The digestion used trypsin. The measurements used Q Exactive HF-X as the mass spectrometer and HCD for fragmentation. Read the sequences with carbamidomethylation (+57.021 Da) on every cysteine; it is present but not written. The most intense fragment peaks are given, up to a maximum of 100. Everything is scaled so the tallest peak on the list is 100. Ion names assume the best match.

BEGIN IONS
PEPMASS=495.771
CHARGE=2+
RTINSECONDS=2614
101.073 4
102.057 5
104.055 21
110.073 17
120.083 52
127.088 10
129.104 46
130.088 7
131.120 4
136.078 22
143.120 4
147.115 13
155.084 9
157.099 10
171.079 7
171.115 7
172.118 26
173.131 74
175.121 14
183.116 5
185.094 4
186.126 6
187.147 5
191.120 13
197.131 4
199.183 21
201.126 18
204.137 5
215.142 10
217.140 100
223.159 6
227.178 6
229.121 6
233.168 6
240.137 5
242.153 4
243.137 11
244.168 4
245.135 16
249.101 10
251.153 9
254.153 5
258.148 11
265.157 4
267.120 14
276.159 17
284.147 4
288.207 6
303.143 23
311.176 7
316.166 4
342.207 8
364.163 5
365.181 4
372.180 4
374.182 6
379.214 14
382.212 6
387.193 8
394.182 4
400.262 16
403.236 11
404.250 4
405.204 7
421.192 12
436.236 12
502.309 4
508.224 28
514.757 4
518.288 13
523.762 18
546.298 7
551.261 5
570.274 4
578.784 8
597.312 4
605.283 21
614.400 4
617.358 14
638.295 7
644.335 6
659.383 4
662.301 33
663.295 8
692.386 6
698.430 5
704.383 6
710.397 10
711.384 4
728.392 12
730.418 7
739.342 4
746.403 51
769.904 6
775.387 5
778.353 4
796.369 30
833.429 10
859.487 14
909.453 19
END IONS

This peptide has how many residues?
The peptide has 8 residues.

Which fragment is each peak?
y1 = 147.115, y2 = 276.159, y3 = 405.204, y4 = 518.288, y5 = 617.358, y6 = 746.403, y7 = 859.487, b2 = 245.135, b3 = 374.182, y1-H2O = 129.104, y1-NH3 = 130.088, y2-H2O = 258.148, y3-H2O = 387.193, y6-H2O = 728.392, a2 = 217.140, int(IEV) = 342.207, int(LEE) = 372.180, imm. E = 102.057, imm. M = 104.055

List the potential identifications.
  MIEVLEEK, 99%
Probable second peptide in the scan: SLIQHLGTSDFNR (3+), giving y1 = 175.121, b2 = 201.126, y3 = 436.236, y4 = 551.261, y5 = 638.295, y6 = 739.342, y7 = 796.369, y8 = 909.453